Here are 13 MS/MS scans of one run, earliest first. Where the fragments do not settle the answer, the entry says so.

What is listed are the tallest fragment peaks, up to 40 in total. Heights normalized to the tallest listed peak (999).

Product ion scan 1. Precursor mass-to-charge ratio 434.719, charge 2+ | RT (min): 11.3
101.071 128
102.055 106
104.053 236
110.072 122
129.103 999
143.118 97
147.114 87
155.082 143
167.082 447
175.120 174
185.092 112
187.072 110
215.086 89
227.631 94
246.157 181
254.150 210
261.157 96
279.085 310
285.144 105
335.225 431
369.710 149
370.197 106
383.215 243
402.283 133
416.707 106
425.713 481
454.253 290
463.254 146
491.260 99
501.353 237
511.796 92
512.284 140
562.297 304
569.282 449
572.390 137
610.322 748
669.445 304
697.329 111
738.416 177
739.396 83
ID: unassigned

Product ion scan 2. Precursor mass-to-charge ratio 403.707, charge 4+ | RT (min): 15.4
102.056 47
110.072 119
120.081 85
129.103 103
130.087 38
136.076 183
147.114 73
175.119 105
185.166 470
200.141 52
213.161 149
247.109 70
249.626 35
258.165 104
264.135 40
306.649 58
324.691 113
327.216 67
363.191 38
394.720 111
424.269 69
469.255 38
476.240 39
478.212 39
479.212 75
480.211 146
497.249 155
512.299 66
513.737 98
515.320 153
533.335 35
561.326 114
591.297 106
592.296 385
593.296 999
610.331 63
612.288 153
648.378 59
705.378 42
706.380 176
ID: GK[Acetyl]PGEVYNIGGHGER
Chance of being right: 35%
Alternative assignments: other (confidence 65%)
Ion assignments:
102.056 47 immonium E
110.072 119 immonium H
120.081 85 ?
129.103 103 ?
130.087 38 ?
136.076 183 immonium Y
147.114 73 ?
175.119 105 y1
185.166 470 ?
200.141 52 a2
213.161 149 ?
247.109 70 ?
249.626 35 y4++
258.165 104 ?
264.135 40 ?
306.649 58 y6++
324.691 113 ?
327.216 67 ?
363.191 38 y7++
394.720 111 ?
424.269 69 ?
469.255 38 ?
476.240 39 ?
478.212 39 ?
479.212 75 ?
480.211 146 ?
497.249 155 ?
512.299 66 ?
513.737 98 ?
515.320 153 ?
533.335 35 ?
561.326 114 ?
591.297 106 ?
592.296 385 ?
593.296 999 b6-NH3
610.331 63 b6
612.288 153 y6
648.378 59 ?
705.378 42 ?
706.380 176 ?

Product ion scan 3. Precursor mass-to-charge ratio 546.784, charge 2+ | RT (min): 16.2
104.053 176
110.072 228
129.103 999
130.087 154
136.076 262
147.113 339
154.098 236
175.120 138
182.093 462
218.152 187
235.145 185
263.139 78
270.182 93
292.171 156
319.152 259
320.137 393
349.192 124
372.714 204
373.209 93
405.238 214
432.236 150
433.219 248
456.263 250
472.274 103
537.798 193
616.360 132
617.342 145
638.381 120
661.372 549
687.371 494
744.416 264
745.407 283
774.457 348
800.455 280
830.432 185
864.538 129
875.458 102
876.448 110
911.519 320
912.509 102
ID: YVATGEPLDK
Chance of being right: 60%
Alternative assignments: other (confidence 40%)
Ion assignments:
104.053 176 ?
110.072 228 ?
129.103 999 y1-H2O
130.087 154 y1-NH3
136.076 262 immonium Y
147.113 339 y1
154.098 236 ?
175.120 138 ?
182.093 462 ?
218.152 187 ?
235.145 185 a2
263.139 78 b2
270.182 93 ?
292.171 156 ?
319.152 259 ?
320.137 393 ?
349.192 124 ?
372.714 204 ?
373.209 93 ?
405.238 214 ?
432.236 150 ?
433.219 248 ?
456.263 250 ?
472.274 103 y4
537.798 193 ?
616.360 132 ?
617.342 145 ?
638.381 120 ?
661.372 549 ?
687.371 494 ?
744.416 264 ?
745.407 283 ?
774.457 348 ?
800.455 280 ?
830.432 185 y8
864.538 129 ?
875.458 102 ?
876.448 110 ?
911.519 320 ?
912.509 102 ?

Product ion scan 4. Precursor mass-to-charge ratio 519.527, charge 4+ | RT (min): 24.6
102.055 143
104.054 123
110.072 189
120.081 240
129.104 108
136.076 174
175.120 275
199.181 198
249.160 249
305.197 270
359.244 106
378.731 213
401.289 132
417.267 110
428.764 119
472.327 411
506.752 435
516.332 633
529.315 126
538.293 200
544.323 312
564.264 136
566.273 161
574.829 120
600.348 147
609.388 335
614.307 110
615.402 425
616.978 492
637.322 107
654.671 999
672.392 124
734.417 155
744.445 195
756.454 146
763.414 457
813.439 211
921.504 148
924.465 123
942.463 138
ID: none found

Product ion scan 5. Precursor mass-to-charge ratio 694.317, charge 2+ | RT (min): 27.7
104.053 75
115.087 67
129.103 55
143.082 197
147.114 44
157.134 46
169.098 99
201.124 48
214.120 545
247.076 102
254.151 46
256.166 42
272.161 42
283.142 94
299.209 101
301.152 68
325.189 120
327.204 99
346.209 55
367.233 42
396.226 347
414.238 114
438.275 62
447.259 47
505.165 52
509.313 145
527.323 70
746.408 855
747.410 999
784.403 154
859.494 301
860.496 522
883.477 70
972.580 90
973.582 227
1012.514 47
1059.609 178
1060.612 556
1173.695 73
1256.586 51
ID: no confident match
Seems to contain ions of: AAALSIIPTTTGAAK/2 at m/z 693.41, with b2 (143.08), y1 (147.11), b3 (214.12), b4 (327.20), y4 (346.21), b5 (414.24), y5 (447.26), b6 (527.32), y8 (746.41), y9 (859.49), y11 (1059.61)

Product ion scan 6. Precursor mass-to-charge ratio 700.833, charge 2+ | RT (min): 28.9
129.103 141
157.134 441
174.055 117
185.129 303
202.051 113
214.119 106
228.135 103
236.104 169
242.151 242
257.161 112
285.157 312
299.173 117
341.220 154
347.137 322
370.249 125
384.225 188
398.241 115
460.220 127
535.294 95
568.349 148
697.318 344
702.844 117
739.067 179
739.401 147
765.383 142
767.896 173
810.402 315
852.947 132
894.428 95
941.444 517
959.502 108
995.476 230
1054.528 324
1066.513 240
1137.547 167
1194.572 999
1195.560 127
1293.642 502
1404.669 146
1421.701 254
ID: unassigned
Seems to contain ions of: LAGGVAVIQVGAATETEMKEK/3 at m/z 701.38, with b2 (185.13), b3 (242.15), b4 (299.17), b5 (398.24), y4 (535.29), b7 (568.35), y6 (765.38), y7 (894.43), y8 (995.48), y9 (1066.51), y10 (1137.55), y11 (1194.57), y12 (1293.64), y13 (1421.70)

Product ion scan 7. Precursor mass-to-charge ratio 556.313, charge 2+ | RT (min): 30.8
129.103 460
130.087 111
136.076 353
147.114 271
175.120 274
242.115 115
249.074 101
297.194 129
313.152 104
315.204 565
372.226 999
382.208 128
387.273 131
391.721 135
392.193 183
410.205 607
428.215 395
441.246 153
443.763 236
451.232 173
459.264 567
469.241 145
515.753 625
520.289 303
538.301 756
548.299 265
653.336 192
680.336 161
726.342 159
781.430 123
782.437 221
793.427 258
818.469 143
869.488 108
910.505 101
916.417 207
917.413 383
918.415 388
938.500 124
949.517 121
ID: not identified

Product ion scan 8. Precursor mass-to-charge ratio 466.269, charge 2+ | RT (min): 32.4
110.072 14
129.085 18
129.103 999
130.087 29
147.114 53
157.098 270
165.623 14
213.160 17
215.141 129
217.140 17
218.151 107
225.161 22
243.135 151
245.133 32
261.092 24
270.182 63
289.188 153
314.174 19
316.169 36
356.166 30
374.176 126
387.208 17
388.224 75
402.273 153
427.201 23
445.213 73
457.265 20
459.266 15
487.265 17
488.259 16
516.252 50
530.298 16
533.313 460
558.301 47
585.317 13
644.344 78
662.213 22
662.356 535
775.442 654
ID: none found

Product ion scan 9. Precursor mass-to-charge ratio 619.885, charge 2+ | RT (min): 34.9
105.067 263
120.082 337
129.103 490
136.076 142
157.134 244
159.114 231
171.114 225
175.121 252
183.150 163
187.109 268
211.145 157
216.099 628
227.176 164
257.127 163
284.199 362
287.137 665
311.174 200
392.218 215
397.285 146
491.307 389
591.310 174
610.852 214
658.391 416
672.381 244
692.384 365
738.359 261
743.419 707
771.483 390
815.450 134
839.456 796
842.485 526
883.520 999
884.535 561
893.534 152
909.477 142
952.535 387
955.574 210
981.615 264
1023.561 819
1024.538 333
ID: VALLVAALQQGR
Chance of being right: 95%
Ion assignments:
105.067 263 ?
120.082 337 ?
129.103 490 ?
136.076 142 ?
157.134 244 ?
159.114 231 ?
171.114 225 b2
175.121 252 y1
183.150 163 ?
187.109 268 ?
211.145 157 ?
216.099 628 ?
227.176 164 ?
257.127 163 ?
284.199 362 b3
287.137 665 ?
311.174 200 ?
392.218 215 ?
397.285 146 b4
491.307 389 ?
591.310 174 ?
610.852 214 ?
658.391 416 ?
672.381 244 y6
692.384 365 ?
738.359 261 ?
743.419 707 y7
771.483 390 ?
815.450 134 ?
839.456 796 ?
842.485 526 y8
883.520 999 ?
884.535 561 ?
893.534 152 ?
909.477 142 ?
952.535 387 ?
955.574 210 y9
981.615 264 ?
1023.561 819 ?
1024.538 333 ?

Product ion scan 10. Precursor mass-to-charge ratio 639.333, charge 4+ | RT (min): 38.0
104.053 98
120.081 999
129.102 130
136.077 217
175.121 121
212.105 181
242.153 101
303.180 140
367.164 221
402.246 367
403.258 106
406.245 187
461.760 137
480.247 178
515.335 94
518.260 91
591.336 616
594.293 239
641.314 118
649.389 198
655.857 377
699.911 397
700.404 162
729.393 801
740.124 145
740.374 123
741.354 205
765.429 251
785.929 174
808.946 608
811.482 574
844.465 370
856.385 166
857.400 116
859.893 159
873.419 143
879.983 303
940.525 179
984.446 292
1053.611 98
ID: no confident match

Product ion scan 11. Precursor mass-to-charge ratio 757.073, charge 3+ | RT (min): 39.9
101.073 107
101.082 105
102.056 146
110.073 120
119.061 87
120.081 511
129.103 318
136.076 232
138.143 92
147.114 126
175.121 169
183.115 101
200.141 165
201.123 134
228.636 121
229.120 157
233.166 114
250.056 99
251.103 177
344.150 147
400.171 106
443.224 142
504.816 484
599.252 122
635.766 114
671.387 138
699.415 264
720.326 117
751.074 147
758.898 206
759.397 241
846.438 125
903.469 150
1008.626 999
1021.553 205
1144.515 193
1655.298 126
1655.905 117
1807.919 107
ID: no reliable match

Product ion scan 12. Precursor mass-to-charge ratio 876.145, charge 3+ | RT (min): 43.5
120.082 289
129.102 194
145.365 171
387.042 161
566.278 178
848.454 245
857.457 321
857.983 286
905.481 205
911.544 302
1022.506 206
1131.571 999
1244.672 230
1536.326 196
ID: VRIQETAISAEALLPEGPYNLWR
Chance of being right: 60%
Alternative assignments: other (confidence 40%)
Ion assignments:
120.082 289 ?
129.102 194 ?
145.365 171 ?
387.042 161 ?
566.278 178 y9++
848.454 245 y6
857.457 321 ?
857.983 286 ?
905.481 205 ?
911.544 302 b8
1022.506 206 ?
1131.571 999 y9
1244.672 230 ?
1536.326 196 ?

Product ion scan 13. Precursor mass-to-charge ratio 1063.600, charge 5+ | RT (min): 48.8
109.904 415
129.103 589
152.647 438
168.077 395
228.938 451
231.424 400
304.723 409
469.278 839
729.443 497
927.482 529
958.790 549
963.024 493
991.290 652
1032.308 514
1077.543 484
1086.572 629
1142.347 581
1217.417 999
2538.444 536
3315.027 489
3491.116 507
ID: not identified

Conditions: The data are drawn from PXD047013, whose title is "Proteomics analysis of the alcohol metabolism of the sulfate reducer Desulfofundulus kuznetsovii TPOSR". Organism(s): Desulfofundulus sp. TPOSR. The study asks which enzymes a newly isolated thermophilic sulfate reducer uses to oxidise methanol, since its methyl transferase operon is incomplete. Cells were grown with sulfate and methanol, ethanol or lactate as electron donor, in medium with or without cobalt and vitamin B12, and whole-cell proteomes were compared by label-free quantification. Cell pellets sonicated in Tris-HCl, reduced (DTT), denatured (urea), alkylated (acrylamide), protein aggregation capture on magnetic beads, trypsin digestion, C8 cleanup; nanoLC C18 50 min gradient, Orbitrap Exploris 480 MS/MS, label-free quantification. Sample conditions: strain: TPOSR (DSM 110707); genome: GCF_011393055.1; material: cells; treatment: lactate (20 mM) as electron donor; time: mid-exponential phase. Protease for the digest: trypsin. Acquired on Orbitrap Exploris 480 with HCD.